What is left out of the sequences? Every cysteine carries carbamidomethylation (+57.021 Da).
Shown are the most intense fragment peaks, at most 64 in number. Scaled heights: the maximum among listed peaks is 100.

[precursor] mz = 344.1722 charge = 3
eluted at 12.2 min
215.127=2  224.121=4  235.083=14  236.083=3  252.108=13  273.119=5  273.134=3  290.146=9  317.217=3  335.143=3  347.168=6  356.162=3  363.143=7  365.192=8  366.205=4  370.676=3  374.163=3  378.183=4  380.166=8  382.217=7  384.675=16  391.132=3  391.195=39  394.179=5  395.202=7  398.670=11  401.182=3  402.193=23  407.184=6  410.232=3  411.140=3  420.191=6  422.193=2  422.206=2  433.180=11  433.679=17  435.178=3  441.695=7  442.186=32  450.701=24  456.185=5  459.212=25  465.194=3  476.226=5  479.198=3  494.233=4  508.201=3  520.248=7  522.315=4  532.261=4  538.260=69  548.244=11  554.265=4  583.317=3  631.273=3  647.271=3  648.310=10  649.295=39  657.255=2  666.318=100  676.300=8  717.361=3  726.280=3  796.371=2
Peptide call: LNHQFTDR (high)
Modifications: none
Theoretical neutral mass: 1029.4992 Da
Precursor mass error: -4.3 ppm
Intensity explained: 60%
Bond coverage: 6 of 7
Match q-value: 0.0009
From protein: TonB-linked outer membrane protein, SusC/RagA family (SAMN02927916_3564, A0ABY0M307)
Location: 406-413
Order not fixed by the main ion series: D7-R8
Ion assignments:
666.32	y5
538.26	y4
391.20	y3
649.30	y5-NH3
459.21	y7^2
450.70	y7-NH3^2
402.19	y6^2
252.11	internal NH
648.31	y5-H2O
290.15	y2
365.19	b3
380.17	internal NHQ
520.25	y4-H2O
420.19	b7-NH3^2
273.12	y2-NH3
476.23	b4-NH3
374.16	y3-NH3

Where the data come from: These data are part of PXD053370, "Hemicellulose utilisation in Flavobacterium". Source species: Flavobacterium sp. F52. The sample: strain: DSM2064 (UW101); material: whole cells; medium: minimal A medium with xyloglucan. Digestion protease: trypsin. Instrument = Orbitrap Fusion.